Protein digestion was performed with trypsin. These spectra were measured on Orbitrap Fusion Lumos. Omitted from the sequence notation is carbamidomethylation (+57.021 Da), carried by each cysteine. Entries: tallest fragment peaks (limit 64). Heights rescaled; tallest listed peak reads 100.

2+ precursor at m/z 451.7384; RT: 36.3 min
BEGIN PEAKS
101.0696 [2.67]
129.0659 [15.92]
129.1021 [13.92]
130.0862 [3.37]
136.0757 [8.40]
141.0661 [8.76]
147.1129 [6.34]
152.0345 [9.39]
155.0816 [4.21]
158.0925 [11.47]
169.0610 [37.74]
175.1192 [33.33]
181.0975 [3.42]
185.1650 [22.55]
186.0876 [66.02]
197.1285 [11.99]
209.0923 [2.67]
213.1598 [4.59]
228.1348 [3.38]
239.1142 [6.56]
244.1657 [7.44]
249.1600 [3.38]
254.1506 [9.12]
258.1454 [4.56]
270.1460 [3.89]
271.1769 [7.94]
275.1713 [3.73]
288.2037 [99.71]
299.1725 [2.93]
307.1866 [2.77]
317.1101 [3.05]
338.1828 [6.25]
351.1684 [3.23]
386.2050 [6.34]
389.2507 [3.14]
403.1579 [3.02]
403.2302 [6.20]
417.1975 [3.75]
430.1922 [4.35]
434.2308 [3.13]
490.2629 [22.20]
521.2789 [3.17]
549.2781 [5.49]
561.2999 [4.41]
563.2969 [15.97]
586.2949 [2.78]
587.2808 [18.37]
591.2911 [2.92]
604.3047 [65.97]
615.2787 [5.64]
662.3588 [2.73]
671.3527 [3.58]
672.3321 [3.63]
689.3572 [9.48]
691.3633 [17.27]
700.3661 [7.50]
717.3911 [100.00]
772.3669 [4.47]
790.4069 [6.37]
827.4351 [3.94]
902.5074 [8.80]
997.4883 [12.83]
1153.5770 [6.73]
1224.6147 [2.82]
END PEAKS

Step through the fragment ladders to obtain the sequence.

The precursor is at m/z 451.7384, its charge is 2+, and its neutral mass is 901.462 Da.

Here is the y series, read from the C-terminus and starting from water plus a proton (19.018):
y1 175.1192: +156.1014 = R
y2 288.2037: +113.0845 = L/I
y3 403.2302: +115.0265 = D
y4 490.2629: +87.0327 = S
y5 604.3047: +114.0418 = N
y6 717.3911: +113.0864 = L/I
From the final y ion to the full peptide (MH+): 185.08 = a gap that could be A + N, or G + Q

b series, read from the N-terminus, beginning at a proton (1.007):
b2 186.0876: +185.0803 = a gap that could be A + N, or G + Q
b3 299.1725: +113.0849 = L/I
b? 615.2787: +316.1062 = an open gap
Step from the last b ion to MH+ less water: 269.18 = a gap that could be L/I + R

Putting the steps together: [185.0803 Da]LNSDLR. This is not a full sequence. L is written for L/I.

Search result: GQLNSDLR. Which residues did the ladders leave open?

185.0803 Da is GQ, whose residues add up to 185.080.
Peptide mass: 901.462 Da (calculated).

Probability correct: 0.99
Fragment matches: imm. Q 101.0696 | a2 158.0925 | b2-17 169.0610 | y1 175.1192 | b2 186.0876 | internal-LN 228.1348 | a3 271.1769 | y2 288.2037 | b3 299.1725 | internal-NSD 317.1101 | y3-17 386.2050 | y3 403.2302 | internal-LNSD 430.1922 | y4 490.2629 | y5-18 586.2949 | y5-17 587.2808 | y5 604.3047 | b6 615.2787 | y6-17 700.3661 | y6 717.3911 | y7-18 827.4351